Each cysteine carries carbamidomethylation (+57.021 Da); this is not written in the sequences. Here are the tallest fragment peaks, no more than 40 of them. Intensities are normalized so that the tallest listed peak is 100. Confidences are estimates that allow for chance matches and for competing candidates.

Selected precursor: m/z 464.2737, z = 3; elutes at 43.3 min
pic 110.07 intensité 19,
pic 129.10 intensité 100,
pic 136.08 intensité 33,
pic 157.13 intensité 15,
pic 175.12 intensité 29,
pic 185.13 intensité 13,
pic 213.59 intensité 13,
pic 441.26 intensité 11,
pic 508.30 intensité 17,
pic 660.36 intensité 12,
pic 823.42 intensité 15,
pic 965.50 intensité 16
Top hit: KIALAAYEEVKR (confidence 0.90)
Modified residues: none
Theoretical neutral mass: 1389.7980 Da
Precursor mass error: +0.9 ppm
Intensity explained: 36%
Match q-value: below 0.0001
Protein: Deoxyribodipyrimidine photo-lyase (phrA, A0A4Y4B5D1)
Position in protein: 432-443
Precursor neutral mass: 1389.799 Da
Order not fixed by the main ion series: K1-L4, E8-K11
Annotated peaks: 136.08 = Y immonium; 175.12 = y1; 660.36 = y5; 823.42 = y6; 965.50 = y8

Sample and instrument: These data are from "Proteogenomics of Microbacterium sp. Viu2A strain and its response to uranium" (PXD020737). The sample was taken from Microbacterium sp. The sample: strain: Viu2A. For digestion, trypsin was used. The mass spectrometer used for acquisition was Q Exactive HF.